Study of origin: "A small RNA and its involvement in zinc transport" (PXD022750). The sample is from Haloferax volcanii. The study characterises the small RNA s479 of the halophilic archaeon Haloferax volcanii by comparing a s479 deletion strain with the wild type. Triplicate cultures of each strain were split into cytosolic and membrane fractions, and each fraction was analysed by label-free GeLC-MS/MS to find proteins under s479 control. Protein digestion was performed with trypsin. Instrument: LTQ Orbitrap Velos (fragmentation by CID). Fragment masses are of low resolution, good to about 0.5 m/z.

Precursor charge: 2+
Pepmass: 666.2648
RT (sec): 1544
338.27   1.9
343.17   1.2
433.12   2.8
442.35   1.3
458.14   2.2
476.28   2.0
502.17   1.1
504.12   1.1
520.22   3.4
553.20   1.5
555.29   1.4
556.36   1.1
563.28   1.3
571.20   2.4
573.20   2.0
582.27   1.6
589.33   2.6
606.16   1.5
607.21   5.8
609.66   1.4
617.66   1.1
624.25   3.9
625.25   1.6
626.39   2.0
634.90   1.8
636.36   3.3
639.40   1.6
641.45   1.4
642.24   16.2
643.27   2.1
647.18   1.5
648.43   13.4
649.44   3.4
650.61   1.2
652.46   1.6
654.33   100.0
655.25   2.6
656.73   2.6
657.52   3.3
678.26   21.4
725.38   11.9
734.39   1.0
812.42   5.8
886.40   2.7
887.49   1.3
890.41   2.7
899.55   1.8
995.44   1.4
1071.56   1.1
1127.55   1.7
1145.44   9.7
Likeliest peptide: SDDDSSAPDGPTPA
Assignment confidence: 90%
PTMs: none
Calculated mass: 1330.5161 Da
Intensity explained: 66%
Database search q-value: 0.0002
Measured neutral mass: 1330.515 Da
Residues the ladder does not order: S1-D4, P8-D9, G10-T12, P13-A14
Assignments: [(433.12, "b4"), (520.22, "b5"), (589.33, "b6-H2O"), (607.21, "b6"), (636.36, "y7-H2O"), (654.33, "y7"), (655.25, "y7 13C"), (657.52, "precursor-H2O++"), (678.26, "b7"), (725.38, "y8"), (812.42, "y9"), (890.41, "b9"), (1145.44, "b12")]